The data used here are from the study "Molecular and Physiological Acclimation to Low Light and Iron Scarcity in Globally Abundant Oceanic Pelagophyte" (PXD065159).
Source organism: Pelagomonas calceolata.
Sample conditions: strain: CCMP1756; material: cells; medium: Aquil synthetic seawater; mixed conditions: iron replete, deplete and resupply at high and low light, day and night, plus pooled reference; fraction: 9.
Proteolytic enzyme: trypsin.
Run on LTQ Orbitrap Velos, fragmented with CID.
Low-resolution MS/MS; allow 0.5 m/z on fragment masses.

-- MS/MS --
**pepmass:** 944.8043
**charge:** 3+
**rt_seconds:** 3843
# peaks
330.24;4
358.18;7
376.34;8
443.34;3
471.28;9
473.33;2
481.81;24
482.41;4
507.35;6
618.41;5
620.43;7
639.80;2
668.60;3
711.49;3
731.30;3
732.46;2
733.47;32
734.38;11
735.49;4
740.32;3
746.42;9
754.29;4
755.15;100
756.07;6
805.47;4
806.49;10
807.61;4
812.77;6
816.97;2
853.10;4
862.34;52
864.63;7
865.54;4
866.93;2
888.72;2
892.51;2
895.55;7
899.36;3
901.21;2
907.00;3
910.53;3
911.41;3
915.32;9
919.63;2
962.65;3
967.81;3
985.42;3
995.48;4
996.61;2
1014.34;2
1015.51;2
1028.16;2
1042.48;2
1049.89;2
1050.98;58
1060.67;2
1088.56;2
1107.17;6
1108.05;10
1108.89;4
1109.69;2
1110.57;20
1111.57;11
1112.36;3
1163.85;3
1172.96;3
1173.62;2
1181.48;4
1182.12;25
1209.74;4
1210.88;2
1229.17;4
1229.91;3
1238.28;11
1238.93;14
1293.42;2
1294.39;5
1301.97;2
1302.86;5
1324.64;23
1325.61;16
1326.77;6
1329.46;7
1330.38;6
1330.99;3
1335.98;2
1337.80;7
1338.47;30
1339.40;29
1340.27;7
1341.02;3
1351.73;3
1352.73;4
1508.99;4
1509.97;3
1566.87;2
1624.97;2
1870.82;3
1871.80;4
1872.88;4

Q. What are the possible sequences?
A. [TMT6plex]-QIFDMMDVDSSGSLDRGEIMK[TMT6plex] (99%)

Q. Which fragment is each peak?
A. y1 376.34, y2 507.35, y3 620.43, y5 806.49, y6 962.65, y6(2+) 481.81, y11(2+) 711.49, y12(2+) 755.15, y14(2+) 862.34, y15(2+) 919.63, y17(2+) 1050.98, y18(2+) 1108.05, y20(2+) 1238.28, b1 358.18, b2 471.28, b3 618.41, b4 733.47, b5 864.63, b6 995.48, b7 1110.57, b8 1209.74, b9 1324.64, b15 1870.82, b18(2+) 1107.17, a1 330.24, a2 443.34, b4 13C 734.38, y5 13C 807.61, b5 13C 865.54, b6 13C 996.61, b7 13C 1111.57, b8 13C 1210.88, b9 13C 1325.61, b15 13C 1871.80

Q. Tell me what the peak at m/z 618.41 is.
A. The m/z 618.41 peak is b3, meaning the first 3 residues (QIF), charge 1+.

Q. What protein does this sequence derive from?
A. Calmodulin (PECAL_4P26370, A0A8J2X0P9), residues 6962 to 6982 (other genes whose proteins hold it: 2).